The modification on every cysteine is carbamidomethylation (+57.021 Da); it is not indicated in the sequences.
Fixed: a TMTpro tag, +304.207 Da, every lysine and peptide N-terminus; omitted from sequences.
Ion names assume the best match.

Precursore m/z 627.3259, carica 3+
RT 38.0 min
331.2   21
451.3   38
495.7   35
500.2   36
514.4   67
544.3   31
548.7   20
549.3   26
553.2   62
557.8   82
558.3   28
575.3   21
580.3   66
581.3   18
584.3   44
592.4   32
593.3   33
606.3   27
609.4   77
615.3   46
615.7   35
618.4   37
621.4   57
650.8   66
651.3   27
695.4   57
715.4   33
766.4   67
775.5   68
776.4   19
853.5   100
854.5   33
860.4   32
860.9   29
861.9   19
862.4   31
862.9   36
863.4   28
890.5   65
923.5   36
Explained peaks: {"y1": 451.3, "y2": 580.3, "y3": 695.4, "y4": 766.4, "y5": 853.5, "y6++": 495.7, "y7++": 553.2, "b6": 775.5, "b7": 890.5, "b8++": 514.4, "b9++": 557.8, "b10++": 593.3, "b11++": 650.8, "b12++": 715.4, "b9-H2O++": 548.7, "precursor-H2O+++": 621.4, "y2 13C": 581.3, "b6 13C": 776.4, "y5 13C": 854.5}
Peptide candidates: {"GGVAADDHSADEK": "confident, 99%"}
Mods: only the fixed ones | Formula: C66[13C]14H128N18[15N]4O29 | Theoretical neutral mass: 1878.9569 Da | Precursor error: -0.5 ppm | Bond coverage: 7 of 12 | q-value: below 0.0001 | Source protein: Putrescine ABC transporter putrescine-binding protein PotF (KY5_5823, A0A291QGL0) | Location: 64-76 | Organism: Streptomyces formicae | Order not shown by the fragments: G1-D6

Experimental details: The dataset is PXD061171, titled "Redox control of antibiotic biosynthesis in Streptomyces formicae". Source organism: Streptomyces formicae. Sample conditions: material: whole-cell biomass; medium: SFM agar; time: 5 days growth. Proteins were digested with trypsin. Spectra from Orbitrap Eclipse, fragmentation method CID. MS2 resolution: low (0.5 m/z tolerance).